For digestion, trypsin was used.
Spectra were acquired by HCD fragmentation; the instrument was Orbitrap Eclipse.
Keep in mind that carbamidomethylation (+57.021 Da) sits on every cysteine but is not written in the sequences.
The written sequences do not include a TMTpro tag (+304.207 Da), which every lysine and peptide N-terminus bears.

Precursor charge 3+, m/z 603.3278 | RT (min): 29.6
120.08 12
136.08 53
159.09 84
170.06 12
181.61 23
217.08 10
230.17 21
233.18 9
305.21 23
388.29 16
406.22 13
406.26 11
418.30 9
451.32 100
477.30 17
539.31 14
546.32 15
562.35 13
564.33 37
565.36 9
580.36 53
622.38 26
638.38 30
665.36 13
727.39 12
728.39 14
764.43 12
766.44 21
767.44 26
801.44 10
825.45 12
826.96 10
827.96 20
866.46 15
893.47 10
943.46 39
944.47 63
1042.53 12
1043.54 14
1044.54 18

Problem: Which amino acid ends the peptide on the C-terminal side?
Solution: Lysine [K].

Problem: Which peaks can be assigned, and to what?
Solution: 451.32 (y1 +K), 580.36 (y2 +E), 766.44 (y3 +W), 406.26 (b1 +T), 477.30 (b2 +A), 564.33 (b3 +S), 727.39 (b4 +Y), 943.46 (b6 +TD), 1042.53 (b7 +V), 562.35 (y2-18), 546.32 (b3-18), 217.08 (internal TD), 136.08 (imm(Y)), 159.09 (imm(W)), 305.21 (intact tag), 1043.54 (b7 M+1)

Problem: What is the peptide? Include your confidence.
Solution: TASYTDVWEK
Confidence: 0.99

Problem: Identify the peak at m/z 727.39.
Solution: m/z 727.39 is due to b4, that is, the first 4 residues (TASY), charge 1+.